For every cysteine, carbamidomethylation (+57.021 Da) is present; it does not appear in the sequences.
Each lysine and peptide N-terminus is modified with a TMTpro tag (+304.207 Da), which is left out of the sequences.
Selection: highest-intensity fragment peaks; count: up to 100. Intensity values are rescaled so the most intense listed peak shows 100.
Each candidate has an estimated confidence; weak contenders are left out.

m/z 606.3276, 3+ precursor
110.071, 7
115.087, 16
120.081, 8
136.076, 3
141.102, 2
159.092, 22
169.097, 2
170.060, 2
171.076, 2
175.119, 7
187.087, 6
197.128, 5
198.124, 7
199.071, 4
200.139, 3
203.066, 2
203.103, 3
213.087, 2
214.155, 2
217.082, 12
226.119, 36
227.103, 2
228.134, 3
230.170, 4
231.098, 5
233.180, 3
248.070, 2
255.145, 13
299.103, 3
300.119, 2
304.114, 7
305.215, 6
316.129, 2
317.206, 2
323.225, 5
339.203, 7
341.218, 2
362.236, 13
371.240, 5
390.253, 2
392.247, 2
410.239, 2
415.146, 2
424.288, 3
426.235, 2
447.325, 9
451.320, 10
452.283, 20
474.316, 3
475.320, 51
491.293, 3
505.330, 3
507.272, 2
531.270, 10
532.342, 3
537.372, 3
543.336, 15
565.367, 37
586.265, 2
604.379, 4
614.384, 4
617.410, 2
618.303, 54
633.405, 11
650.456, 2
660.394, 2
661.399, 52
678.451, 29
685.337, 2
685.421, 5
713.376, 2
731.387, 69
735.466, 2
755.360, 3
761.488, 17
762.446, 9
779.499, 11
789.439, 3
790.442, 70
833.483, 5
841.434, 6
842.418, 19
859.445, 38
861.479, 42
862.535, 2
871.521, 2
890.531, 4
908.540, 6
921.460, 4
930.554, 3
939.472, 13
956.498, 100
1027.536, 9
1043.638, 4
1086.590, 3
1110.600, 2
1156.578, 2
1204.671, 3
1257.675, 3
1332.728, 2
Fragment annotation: 175.119 is y1 | 371.240 is y3 | 531.270 is y4 | 618.303 is y5 | 731.387 is y6 | 859.445 is y7 | 956.498 is y8 | 1027.536 is y9 | 1156.578 is y10 | 362.236 is b1 | 475.320 is b2 | 661.399 is b3 | 790.442 is b4 | 861.479 is b5 | 1086.590 is b7 | 255.145 is y2-NH3 | 713.376 is y6-H2O | 841.434 is y7-H2O | 842.418 is y7-NH3 | 939.472 is y8-NH3 | 447.325 is a2 | 633.405 is a3 | 762.446 is a4 | 833.483 is a5 | 141.102 is AP-CO internal | 169.097 is AP internal | 197.128 is VP internal | 198.124 is PQ-CO internal | 226.119 is PQ internal | 248.070 is SC internal | 316.129 is WE internal | 339.203 is PQI internal | 410.239 is APQI internal | 426.235 is PQIS internal | 586.265 is PQISC internal | 685.337 is PQISCV internal | 159.092 is imm W | 305.215 is intact tag
Best candidate: GLWEAPQISCVPR, near certain
PTMs: only the fixed ones | Elemental formula: C75[13C]7H130N20[15N]2O22S | Calculated mass: 1815.9626 Da | Error: -0.9 ppm | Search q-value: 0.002 | Protein's organism: Rattus norvegicus | Measured neutral mass: 1815.961 Da | Order taken from the database: V11-P12

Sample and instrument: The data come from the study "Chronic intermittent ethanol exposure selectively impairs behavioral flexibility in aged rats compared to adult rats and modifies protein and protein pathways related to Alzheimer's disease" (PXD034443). Source organism: Rattus norvegicus. Proteolytic enzyme: trypsin. The mass spectrometer used for acquisition was Q Exactive HF.